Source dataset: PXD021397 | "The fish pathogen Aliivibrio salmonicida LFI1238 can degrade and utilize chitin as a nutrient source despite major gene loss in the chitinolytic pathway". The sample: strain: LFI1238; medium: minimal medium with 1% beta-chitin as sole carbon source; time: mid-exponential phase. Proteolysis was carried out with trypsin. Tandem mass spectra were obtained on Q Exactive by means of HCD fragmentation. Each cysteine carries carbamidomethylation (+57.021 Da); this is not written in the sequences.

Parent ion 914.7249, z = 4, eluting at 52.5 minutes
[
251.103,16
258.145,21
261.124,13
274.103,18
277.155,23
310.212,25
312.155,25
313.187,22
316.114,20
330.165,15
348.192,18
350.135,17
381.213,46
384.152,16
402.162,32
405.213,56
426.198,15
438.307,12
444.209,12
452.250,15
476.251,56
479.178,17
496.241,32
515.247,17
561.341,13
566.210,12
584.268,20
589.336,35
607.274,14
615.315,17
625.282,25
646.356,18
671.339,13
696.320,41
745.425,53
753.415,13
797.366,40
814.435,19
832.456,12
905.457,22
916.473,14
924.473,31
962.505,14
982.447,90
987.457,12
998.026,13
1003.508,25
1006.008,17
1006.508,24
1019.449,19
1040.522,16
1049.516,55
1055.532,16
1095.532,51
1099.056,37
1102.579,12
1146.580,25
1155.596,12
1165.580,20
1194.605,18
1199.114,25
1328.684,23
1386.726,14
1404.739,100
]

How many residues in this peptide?
Its length is 34 residues.

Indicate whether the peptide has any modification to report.
No modifications to list.

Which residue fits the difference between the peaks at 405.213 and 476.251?
Gap of 71.038 observed, consistent with residue mass 71.037 for alanine (A).

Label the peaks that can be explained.
y(3) +YAK	381.213
y(4) +D	496.241
y(5) +E	625.282
y(6) +A	696.320
y(7) +T	797.366
y(9) +GQ	982.447
y(10) +L	1095.532
y(11) +V	1194.605
y(13) +PL	1404.739
y(17)++	924.473
y(18)++ +Y	1006.008
y(19)++ +S	1049.516
y(20)++ +V	1099.056
y(21)++ +I	1155.596
y(22)++ +S	1199.114
b(2) +YL	277.155
b(3) +Q	405.213
b(4) +A	476.251
b(5) +L	589.336
b(6) +G	646.356
b(7) +V	745.425
b(8) +S	832.456
b(11) +ADQ	1146.580
y(5)-H2O	607.274
y(13)-H2O	1386.726
y(19)-H2O++	1040.522
b(13)-H2O	1328.684
a(5)	561.341
internal SY	251.103
internal EK	258.145
internal SAD	274.103
internal PLV	310.212
internal LQA	313.187
internal GEE	316.114
internal YGE	350.135
internal SADQ	402.162
internal KPLV	438.307
internal DQIS	444.209
internal YGEE	479.178
y(18)++ isotope	1006.508

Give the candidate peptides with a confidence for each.
YLQALGVSADQISIVSYGEEKPLVLGQTAEDYAK (99%)

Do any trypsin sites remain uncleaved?
None present.

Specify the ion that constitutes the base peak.
For m/z 1404.739, the assignment is y(13): the last 13 residues (PLVLGQTAEDYAK), charge 1+.